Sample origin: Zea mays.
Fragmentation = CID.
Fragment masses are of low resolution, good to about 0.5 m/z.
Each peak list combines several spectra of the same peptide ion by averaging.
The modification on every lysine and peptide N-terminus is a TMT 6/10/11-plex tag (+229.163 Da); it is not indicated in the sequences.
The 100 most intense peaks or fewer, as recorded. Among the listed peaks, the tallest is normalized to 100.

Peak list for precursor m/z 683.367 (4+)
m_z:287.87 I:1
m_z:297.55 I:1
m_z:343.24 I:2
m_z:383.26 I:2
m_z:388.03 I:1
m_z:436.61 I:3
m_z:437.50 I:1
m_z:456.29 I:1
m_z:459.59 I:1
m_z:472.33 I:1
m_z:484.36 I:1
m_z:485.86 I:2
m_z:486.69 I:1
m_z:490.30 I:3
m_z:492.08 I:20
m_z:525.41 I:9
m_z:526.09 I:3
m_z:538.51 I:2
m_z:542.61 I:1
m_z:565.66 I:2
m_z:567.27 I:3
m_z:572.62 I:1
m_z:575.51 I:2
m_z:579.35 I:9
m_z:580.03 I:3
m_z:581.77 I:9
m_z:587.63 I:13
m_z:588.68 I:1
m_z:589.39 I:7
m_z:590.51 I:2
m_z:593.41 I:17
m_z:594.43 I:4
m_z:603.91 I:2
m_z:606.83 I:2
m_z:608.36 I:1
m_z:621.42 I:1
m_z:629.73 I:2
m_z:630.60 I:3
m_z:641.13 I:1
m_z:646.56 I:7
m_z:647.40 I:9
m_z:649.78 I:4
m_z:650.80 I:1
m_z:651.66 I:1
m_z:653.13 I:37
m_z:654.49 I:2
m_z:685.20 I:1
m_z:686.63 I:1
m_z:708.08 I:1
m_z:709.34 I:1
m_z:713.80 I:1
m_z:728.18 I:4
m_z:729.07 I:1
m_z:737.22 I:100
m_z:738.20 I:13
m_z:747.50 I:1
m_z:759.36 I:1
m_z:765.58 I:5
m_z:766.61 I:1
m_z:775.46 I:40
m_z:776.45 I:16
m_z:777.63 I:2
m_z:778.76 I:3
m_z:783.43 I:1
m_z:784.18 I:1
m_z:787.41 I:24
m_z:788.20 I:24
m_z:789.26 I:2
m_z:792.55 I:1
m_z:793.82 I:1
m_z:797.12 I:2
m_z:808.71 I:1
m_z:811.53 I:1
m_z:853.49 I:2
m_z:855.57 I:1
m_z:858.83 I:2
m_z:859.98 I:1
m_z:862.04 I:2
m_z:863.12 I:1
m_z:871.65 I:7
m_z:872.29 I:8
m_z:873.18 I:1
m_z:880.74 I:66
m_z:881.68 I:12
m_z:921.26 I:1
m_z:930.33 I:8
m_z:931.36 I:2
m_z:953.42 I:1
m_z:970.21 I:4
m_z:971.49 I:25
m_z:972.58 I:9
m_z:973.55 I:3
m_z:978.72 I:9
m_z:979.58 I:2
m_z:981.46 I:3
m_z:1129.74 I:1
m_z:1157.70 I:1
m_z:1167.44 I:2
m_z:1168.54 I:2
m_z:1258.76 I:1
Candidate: LFVGEPVWTPYNRPHDHLPAR 99%
PTMs: only the fixed ones; Elemental formula: C125[13C]4H189N34[15N]O31; Calculated mass: 2729.4393 Da; Backbone bonds with an ion: 9 of 20; Residues the ladder does not order: L1-F2, P10-D16, H17-R21
Peak labels: 490.30: b2, 525.41: y13^3, 579.35: b8^2, 587.63: y14^3, 589.39: b3, 590.51: b3 isotope, 593.41: y5, 594.43: y5 isotope, 646.56: b4, 653.13: y16^3, 737.22: y12^2, 775.46: b5, 776.45: b5 isotope, 787.41: y13^2, 872.29: b6 or y14-NH3^2, 880.74: y14^2, 930.33: y15^2, 971.49: b7, 972.58: b7 isotope, 978.72: y16^2